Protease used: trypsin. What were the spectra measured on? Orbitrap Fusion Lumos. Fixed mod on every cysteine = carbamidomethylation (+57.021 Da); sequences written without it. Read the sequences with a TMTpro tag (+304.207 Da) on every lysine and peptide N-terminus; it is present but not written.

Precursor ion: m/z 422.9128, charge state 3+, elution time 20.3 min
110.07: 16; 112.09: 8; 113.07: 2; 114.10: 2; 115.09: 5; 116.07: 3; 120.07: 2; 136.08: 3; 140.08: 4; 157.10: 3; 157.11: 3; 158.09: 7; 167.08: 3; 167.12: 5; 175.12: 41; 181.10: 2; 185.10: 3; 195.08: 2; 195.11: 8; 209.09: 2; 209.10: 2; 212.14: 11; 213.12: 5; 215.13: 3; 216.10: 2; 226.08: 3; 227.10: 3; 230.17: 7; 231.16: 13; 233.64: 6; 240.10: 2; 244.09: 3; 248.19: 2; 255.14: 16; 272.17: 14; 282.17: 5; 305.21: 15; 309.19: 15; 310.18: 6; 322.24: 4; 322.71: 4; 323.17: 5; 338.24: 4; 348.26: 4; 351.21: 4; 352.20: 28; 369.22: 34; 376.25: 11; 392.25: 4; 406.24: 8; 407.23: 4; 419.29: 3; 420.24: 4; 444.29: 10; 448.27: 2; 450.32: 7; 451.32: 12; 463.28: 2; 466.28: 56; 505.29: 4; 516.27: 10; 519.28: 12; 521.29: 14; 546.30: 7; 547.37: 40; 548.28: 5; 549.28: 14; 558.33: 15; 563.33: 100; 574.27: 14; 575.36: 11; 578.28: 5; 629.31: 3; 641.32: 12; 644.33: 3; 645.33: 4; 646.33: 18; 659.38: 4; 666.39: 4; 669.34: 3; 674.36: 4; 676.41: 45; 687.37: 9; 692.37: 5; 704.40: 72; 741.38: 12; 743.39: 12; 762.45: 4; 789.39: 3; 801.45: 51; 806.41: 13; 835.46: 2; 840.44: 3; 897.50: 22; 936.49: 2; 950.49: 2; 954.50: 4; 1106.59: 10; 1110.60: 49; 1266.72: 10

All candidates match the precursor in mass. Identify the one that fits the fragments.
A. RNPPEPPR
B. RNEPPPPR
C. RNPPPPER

B: RNEPPPPR. Matches (b and y ions) = 7 for A, 13 for B and 5 for C.

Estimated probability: 0.99
Fragment matches:
112.09 → imm. R-NH3
157.11 → y1-H2O
158.09 → y1-NH3
167.12 → int. PP-CO
175.12 → y1
195.11 → int. PP
209.09 → int. EP-H2O
216.10 → int. NE-CO
226.08 → int. NE-H2O
227.10 → int. EP
231.16 → b1²⁺
233.64 → y4²⁺
244.09 → int. NE
255.14 → y2-NH3
272.17 → y2
282.17 → y5²⁺
305.21 → cleaved tag
351.21 → y3-H2O
352.20 → y3-NH3
369.22 → y3
448.27 → y4-H2O
466.28 → y4
546.30 → y5-NH3
547.37 → a2
558.33 → b2-NH3
563.33 → y5
575.36 → b2
674.36 → y6-H2O
676.41 → a3
687.37 → b3-NH3
692.37 → y6
704.40 → b3
789.39 → y7-NH3
801.45 → b4
806.41 → y7
1266.72 → parent